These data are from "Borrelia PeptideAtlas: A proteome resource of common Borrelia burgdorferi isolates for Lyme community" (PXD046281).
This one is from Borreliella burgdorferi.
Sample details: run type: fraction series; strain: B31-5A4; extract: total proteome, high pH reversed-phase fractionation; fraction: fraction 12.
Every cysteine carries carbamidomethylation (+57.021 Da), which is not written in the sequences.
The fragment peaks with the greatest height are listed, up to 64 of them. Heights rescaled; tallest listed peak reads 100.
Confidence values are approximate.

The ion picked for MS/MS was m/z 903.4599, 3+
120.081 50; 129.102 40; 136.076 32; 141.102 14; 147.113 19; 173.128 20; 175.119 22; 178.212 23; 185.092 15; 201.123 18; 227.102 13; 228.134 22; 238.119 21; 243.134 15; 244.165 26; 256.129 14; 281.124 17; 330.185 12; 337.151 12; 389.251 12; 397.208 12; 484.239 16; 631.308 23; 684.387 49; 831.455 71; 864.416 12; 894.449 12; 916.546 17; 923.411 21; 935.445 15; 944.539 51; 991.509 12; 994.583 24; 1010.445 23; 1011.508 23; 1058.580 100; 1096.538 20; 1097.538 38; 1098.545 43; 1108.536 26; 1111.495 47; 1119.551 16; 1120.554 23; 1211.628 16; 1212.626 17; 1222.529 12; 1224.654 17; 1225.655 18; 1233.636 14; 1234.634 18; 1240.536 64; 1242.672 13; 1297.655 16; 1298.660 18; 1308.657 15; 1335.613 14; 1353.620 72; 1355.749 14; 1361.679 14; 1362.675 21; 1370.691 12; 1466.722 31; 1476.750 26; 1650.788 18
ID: M[Oxidation]ARPLVFINPSIIETSYEFSSYK
Chance of being right: 99%
Modifications: oxidation on M1 | Chemical formula: C125H190N28O37S | Calculated monoisotopic mass: 2707.3567 Da | Matched intensity: 59% | Precursor neutral mass: 2707.358 Da | Residues the ladder does not order: M1-V6, P10-S11, Y17-E18, S21-Y22
Marked peaks: b9 = 1058.580, y11 = 1353.620, b7 = 831.455, y10 = 1240.536, b8 = 944.539, imm F = 120.081, b6 = 684.387, y9 = 1111.495, y1-H2O = 129.102, imm Y = 136.076, b9-CH4SO = 994.583, y5 = 631.308, y8 = 1010.445, internal-IN = 228.134, y7 = 923.411, internal-SI-CO = 173.128, y1 = 147.113, internal-SI = 201.123, b11-H2O M+1 = 1225.655, y14 = 1650.788, a8 = 916.546, b11-H2O = 1224.654, y4 = 484.239, internal-PS = 185.092, internal-IE = 243.134, y11-H2O = 1335.613, b12 = 1355.749, b11 = 1242.672, y10-H2O = 1222.529, y3 = 397.208